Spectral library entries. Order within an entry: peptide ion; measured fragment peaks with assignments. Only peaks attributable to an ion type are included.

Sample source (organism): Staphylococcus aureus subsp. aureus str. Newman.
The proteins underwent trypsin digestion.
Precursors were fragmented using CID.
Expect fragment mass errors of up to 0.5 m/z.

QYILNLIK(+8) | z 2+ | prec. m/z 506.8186
361.30 3 y6^2
381.36 2 y3
388.19 5 b3-17
495.47 7 y4
497.88 100 prec-18^2
608.56 8 y5
721.66 4 y6
728.50 4 b6-17
841.56 6 b7-17
Confidence: 99%

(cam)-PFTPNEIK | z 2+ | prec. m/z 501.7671
242.19 2 y2-18
252.21 3 y4^2
260.21 3 y2
274.13 11 a2
302.17 6 b2
403.17 6 b3
486.32 4 y4-17
492.77 100 prec-18^2
597.22 2 b5-17
600.35 13 y5
601.19 4 y5 isotope
614.25 3 b5
701.42 40 y6
743.48 4 b6
830.45 3 y7-18
848.53 9 y7
Confidence: 85%